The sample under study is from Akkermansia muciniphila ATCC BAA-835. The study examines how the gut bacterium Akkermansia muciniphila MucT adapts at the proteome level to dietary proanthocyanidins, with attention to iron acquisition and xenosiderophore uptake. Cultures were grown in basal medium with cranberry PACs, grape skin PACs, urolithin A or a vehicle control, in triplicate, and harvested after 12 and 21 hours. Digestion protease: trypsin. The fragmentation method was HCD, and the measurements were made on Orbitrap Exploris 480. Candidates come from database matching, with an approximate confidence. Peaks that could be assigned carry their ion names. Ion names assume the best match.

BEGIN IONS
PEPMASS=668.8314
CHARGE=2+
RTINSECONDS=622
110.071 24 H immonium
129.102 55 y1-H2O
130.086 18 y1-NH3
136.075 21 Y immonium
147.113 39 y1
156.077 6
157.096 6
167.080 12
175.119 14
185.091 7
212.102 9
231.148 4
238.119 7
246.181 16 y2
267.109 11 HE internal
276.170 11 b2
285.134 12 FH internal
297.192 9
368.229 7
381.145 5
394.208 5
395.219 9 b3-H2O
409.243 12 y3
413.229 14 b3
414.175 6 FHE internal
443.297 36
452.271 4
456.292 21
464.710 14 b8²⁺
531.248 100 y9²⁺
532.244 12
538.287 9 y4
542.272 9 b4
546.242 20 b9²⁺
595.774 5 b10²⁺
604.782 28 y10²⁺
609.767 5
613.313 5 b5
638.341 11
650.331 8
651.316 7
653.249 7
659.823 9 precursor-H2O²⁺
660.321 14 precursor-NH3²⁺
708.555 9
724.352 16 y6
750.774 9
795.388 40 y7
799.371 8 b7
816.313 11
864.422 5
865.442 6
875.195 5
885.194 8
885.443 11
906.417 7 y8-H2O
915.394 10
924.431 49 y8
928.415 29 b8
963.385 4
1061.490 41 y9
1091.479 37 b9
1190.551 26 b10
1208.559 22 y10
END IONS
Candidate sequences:
#1 KFHEAGEEYVK, probability 0.99
Modified residues: none
Molecular formula: C61H89N15O19
Bonds covered: 9 of 10
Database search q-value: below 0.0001
From protein: DUF883 domain-containing protein (Amuc_0162, B2ULW2)
Residues: 74-84
Species: Akkermansia muciniphila
Observed mass: 1335.648 Da